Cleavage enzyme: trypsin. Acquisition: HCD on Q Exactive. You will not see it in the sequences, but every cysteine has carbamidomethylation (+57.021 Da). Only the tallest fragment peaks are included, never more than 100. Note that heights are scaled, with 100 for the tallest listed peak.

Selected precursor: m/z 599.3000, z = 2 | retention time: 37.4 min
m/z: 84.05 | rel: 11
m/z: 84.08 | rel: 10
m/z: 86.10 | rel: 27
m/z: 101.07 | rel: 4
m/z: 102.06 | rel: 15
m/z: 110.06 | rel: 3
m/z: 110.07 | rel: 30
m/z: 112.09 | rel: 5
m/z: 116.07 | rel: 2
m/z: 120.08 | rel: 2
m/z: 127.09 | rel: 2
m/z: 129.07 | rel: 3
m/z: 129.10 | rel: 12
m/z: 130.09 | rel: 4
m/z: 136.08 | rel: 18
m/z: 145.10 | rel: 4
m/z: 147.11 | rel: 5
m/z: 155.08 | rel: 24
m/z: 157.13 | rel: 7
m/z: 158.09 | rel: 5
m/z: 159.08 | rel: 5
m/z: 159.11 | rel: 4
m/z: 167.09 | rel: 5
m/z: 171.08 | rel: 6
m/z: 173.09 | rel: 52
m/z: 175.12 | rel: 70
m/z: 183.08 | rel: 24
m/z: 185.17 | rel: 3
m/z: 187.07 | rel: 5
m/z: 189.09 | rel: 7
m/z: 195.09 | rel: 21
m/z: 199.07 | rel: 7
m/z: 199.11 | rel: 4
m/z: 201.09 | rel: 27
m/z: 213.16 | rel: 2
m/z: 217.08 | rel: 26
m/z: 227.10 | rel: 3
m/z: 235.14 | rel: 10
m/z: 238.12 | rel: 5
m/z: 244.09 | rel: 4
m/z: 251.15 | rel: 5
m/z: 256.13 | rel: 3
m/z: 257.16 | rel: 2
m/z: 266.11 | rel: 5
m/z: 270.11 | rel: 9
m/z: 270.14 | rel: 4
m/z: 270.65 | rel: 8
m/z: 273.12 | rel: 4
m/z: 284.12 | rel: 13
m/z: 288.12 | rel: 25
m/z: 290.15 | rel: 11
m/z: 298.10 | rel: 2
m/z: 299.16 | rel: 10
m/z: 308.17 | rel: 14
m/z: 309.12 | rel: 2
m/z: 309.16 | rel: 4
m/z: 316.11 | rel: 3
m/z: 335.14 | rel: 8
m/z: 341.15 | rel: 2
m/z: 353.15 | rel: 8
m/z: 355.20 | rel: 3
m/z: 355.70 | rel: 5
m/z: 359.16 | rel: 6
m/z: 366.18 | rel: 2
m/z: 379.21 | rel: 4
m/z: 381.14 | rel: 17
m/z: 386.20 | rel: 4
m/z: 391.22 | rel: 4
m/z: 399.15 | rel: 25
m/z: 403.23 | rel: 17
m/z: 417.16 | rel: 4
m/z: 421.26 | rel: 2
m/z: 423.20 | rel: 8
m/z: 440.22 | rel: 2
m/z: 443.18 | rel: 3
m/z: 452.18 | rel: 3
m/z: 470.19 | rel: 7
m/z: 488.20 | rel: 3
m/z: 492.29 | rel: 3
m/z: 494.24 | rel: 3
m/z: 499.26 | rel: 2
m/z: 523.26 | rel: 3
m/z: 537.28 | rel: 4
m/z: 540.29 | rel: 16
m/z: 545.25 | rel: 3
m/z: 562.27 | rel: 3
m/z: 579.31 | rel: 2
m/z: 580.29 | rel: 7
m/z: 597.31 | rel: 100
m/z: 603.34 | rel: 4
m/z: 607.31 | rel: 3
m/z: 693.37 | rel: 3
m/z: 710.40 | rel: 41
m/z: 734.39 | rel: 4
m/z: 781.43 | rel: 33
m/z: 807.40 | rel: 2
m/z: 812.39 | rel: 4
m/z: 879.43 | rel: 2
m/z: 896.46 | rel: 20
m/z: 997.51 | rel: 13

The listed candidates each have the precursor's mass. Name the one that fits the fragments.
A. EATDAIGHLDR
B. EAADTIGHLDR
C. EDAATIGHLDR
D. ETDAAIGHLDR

A fits best.

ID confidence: firm
Peak identities: E-H2O immonium 84.05; L/I immonium 86.10; a1+ 102.06; H immonium 110.07; R-NH3 immonium 112.09; y1-NH3+ 158.09; int(DA-CO) 159.08; int(GH-CO) 167.09; a2+ 173.09; y1+ 175.12; b2-H2O+ 183.08; int(DA) 187.07; int(TD-CO) 189.09; int(GH) 195.09; int(TD-H2O) 199.07; b2+ 201.09; int(TD) 217.08; int(HL) 251.15; int(ATD-H2O) 270.11; y2-NH3+ 273.12; b3-H2O+ 284.12; int(ATD) 288.12; y2+ 290.15; y5++ 299.16; int(IGH) 308.17; y6++ 355.70; int(ATDA) 359.16; int(HLD) 366.18; int(AIGH) 379.21; y3-NH3+ 386.20; y7++ 391.22; b4-H2O+ 399.15; y3+ 403.23; b4+ 417.16; int(IGHL) 421.26; int(GHLD) 423.20; y8-NH3++ 440.22; b5-H2O+ 470.19; b5+ 488.20; y9++ 499.26; y4-NH3+ 523.26; y4+ 540.29; y5-H2O+ 579.31; y5-NH3+ 580.29; y5+ 597.31; y6-NH3+ 693.37; y6+ 710.40; y7+ 781.43; y8-NH3+ 879.43; y8+ 896.46; y9+ 997.51